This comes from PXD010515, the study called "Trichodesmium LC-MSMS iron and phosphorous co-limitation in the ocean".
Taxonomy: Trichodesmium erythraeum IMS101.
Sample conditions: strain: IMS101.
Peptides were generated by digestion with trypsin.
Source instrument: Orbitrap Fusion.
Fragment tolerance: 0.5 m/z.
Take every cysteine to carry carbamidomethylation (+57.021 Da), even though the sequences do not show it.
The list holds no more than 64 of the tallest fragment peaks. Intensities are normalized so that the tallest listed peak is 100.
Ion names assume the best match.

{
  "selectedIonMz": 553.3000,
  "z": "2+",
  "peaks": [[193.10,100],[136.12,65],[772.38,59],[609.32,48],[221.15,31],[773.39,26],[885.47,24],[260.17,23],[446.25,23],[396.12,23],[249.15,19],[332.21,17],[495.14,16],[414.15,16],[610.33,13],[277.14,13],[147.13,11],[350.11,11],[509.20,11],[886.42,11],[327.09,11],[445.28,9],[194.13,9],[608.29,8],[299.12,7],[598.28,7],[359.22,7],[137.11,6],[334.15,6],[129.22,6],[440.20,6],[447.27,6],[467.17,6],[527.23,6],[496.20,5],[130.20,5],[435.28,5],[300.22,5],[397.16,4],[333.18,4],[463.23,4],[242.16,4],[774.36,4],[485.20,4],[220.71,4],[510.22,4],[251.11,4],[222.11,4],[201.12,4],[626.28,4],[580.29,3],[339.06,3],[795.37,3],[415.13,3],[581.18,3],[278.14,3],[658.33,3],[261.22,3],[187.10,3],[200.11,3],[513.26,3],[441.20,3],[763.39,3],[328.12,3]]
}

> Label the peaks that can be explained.
y_1 = 147.13, y_2 = 260.17, y_3 = 359.22, y_4 = 446.25, y_5 = 609.32, y_6 = 772.38, y_7 = 885.47, b_2 = 221.15, b_3 = 334.15, y_2-H2O = 242.16, a_2 = 193.10, imm Y = 136.12, y_4 M+1 = 447.27, y_5 M+1 = 610.33, y_6 M+1 = 773.39, y_7 M+1 = 886.42

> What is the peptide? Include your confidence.
- GYLYYSVIK: 99%

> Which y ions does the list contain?
y1, y2, y3, y4, y5, y6 and y7.